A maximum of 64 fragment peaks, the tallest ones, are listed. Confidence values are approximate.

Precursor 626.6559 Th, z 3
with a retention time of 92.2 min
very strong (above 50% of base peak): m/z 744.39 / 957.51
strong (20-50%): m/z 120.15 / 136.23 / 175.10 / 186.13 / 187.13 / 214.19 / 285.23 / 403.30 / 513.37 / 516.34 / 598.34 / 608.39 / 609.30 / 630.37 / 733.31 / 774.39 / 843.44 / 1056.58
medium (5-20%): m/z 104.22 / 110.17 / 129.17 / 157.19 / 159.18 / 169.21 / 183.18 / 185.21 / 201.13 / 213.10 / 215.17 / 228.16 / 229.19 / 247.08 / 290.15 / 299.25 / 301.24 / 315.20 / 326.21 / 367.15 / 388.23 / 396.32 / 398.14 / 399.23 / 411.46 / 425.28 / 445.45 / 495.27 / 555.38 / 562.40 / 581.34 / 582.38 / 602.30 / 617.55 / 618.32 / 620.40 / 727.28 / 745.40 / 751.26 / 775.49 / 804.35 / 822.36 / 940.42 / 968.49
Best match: FGMAGSSIAVNVNNLLDR
Conf.: high, 99%
Mods: none; Theoretical neutral mass: 1876.9465 Da; Error: -0.4 ppm; Share of listed intensity explained: 40%; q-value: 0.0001; Order not shown by the fragments: F1-I8
Ion assignments:
- 744.39: y6
- 957.51: y8
- 120.15: immonium F
- 403.30: y3
- 630.37: y5
- 175.10: y1
- 843.44: y7
- 187.13: b2-H2O
- 516.34: y4
- 1056.58: y9
- 733.31: b8-H2O
- 290.15: y2
- 822.36: b9
- 804.35: b9-H2O
- 751.26: b8
- 745.40: y6 M+1

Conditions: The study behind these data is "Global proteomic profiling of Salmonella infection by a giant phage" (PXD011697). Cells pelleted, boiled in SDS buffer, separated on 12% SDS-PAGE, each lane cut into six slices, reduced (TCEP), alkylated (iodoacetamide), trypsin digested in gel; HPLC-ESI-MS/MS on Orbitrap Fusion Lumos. Sample details: organism: Salmonella enterica serovar Typhimurium; material: cells; medium: M9CA medium with glucose. The proteins underwent trypsin digestion. Data were collected on Orbitrap Fusion Lumos. Fragment m/z values are accurate only to about 0.5.